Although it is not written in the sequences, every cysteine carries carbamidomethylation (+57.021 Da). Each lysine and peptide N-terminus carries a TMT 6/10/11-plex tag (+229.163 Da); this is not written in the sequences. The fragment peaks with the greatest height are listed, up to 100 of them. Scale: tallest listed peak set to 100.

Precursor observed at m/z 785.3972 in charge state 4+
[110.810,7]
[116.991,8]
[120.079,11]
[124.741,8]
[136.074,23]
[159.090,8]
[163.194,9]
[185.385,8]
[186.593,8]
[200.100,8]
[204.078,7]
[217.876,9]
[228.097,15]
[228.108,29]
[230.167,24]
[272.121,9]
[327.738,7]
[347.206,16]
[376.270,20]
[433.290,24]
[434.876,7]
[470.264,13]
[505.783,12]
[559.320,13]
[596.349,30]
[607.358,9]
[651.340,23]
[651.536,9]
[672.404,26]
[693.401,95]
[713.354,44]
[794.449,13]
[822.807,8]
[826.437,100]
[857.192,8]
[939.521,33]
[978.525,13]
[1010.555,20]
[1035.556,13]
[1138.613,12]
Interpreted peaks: 136.074 -> immonium Y; 200.100 -> internal-AQ; 230.167 -> tag ion; 272.121 -> internal-AEA; 347.206 -> y4^2; 376.270 -> y1; 433.290 -> y2; 596.349 -> y3; 693.401 -> y4; 713.354 -> b5; 794.449 -> y5; 826.437 -> b6; 939.521 -> b7; 978.525 -> y7; 1010.555 -> b8; 1035.556 -> y8; 1138.613 -> b9
Best candidate: VTN(-nh3)GELLAQYMAEAASELGPSTPYGK
Estimated confidence: 35%
Competing matches: none in contention
Neutral mass: 3137.560 Da

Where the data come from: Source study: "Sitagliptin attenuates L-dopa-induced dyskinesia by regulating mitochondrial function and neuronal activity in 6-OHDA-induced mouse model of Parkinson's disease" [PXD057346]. The sample was sourced from Mus musculus. Experimental condition: run type: fraction series; material: striatum; mixed conditions: vehicle + L-dopa and sitagliptin + L-dopa; fraction: fraction 07. For digestion, trypsin was used. Setup: Orbitrap Exploris 240, HCD.